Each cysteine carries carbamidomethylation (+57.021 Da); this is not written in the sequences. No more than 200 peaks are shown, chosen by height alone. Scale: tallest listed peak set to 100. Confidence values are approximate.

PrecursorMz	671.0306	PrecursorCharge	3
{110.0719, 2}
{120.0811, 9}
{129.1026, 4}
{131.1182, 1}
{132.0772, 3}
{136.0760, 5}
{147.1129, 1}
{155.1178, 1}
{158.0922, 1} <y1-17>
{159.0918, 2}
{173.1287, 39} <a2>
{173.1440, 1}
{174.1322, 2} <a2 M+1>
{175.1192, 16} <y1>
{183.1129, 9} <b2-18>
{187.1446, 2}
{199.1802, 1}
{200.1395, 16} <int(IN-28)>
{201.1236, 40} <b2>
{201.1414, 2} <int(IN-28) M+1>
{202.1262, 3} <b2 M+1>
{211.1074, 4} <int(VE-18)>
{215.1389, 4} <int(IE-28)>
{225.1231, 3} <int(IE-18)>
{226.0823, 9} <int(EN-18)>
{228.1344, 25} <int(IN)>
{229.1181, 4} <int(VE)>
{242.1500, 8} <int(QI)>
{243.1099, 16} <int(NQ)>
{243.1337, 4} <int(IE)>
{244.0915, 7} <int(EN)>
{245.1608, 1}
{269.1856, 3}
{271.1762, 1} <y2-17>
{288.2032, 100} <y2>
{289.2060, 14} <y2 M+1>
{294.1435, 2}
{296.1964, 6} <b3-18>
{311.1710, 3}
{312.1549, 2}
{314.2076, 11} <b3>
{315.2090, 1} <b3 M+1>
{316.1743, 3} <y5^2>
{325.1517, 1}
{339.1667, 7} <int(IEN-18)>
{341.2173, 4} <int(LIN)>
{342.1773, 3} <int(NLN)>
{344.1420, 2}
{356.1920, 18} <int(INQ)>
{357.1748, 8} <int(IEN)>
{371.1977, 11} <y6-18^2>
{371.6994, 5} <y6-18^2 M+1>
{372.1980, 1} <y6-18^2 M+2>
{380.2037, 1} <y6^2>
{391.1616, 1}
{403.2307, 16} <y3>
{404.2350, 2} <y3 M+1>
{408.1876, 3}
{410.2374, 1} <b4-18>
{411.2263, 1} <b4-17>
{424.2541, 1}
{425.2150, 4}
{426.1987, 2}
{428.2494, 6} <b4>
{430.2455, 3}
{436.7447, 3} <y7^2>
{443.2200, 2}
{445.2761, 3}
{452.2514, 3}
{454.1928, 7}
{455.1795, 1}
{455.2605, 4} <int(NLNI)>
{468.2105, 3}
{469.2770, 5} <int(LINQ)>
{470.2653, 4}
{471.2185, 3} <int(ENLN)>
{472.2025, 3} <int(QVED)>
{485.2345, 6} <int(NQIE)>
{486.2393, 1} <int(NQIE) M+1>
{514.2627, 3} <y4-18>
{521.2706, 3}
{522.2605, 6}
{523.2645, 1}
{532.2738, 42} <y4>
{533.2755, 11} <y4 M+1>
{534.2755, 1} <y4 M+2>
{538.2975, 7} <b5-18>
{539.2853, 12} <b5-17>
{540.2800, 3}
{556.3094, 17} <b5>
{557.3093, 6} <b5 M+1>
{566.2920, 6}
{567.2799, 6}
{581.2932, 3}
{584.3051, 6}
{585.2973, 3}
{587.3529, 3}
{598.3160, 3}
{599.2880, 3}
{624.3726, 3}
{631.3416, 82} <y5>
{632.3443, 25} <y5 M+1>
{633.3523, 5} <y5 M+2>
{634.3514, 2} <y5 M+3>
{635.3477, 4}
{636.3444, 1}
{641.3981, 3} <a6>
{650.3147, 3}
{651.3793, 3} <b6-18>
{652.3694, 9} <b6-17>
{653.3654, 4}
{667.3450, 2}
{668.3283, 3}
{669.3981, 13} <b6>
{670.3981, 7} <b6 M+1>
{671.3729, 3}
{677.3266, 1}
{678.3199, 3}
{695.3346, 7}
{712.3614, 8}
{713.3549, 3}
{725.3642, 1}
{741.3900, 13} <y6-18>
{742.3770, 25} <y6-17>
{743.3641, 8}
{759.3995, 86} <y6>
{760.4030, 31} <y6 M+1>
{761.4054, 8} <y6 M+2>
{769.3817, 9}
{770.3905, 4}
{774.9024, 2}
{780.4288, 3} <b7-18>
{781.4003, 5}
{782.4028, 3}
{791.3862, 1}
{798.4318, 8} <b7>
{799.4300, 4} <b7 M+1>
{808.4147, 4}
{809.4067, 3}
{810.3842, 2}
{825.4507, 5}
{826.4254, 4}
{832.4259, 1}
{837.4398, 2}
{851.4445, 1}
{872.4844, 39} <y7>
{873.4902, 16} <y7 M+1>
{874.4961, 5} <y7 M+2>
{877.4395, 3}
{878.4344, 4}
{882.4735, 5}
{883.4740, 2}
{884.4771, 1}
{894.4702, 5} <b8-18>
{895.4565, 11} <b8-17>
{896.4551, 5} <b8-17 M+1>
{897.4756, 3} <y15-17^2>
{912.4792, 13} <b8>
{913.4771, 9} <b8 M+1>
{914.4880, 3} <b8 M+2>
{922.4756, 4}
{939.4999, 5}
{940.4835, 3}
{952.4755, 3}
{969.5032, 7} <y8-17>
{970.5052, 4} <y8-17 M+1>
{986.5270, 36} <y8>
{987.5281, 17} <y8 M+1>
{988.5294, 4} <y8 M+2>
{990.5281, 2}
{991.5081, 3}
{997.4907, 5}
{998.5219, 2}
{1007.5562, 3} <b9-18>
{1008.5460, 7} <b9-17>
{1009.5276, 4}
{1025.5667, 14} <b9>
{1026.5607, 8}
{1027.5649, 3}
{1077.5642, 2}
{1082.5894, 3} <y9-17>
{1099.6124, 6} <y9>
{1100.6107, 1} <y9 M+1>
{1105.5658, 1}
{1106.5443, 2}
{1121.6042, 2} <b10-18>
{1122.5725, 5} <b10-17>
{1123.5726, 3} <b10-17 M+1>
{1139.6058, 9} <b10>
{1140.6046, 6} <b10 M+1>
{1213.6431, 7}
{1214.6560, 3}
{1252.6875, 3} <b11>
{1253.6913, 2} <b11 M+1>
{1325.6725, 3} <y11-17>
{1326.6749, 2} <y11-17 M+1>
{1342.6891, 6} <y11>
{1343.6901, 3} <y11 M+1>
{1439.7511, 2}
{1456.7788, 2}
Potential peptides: {"SLINQIENLNIQVEDIR": "confident"}
Monoisotopic mass: 2010.0746 Da | Matched intensity: 78% | Cleavages seen: 15 of 16 | From protein: Lysyl oxidase homolog 2 (LOXL2, Q9Y4K0) | Location: 171-187 | Organism: Homo sapiens | Measured neutral mass: 2010.070 Da

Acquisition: Organism(s): Homo sapiens. How were the ions fragmented? By HCD.